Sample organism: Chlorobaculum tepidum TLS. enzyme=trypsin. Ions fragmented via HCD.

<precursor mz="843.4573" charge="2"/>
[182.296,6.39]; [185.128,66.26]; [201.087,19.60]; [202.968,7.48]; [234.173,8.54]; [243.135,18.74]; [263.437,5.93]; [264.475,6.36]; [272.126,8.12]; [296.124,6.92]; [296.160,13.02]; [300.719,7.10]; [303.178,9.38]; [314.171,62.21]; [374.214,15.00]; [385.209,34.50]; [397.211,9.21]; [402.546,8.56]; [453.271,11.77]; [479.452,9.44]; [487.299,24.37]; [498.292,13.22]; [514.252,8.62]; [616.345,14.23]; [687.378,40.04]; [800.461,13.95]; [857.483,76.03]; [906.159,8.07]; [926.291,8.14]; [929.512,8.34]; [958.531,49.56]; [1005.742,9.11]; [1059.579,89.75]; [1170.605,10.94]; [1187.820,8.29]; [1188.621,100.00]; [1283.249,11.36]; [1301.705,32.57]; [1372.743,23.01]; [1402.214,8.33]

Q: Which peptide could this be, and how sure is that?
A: ALEALETTGLAELAQR, 99%

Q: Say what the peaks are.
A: 185.13 (b2); 201.09 (int EA); 243.14 (int LE); 296.16 (b3-H2O); 303.18 (y2); 314.17 (b3); 374.21 (y3); 385.21 (b4); 487.30 (y4); 498.29 (b5); 616.35 (y5); 687.38 (y6); 800.46 (y7); 857.48 (y8); 958.53 (y9); 1059.58 (y10); 1170.61 (y11-H2O); 1188.62 (y11); 1301.71 (y12); 1372.74 (y13)

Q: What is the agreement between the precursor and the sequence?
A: Computed m/z 843.4571, giving +0.3 ppm error.

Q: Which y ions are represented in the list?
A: y2, y3, y4, y5, y6, y7, y8, y9, y10, y11, y12 and y13.

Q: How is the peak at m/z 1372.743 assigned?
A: The peak at m/z 1372.743 is assigned to y13, which represents the last 13 residues (ALETTGLAELAQR), charge 1+.

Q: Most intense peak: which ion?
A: At m/z 1188.621: y11, corresponding to the last 11 residues (ETTGLAELAQR), charge 1+.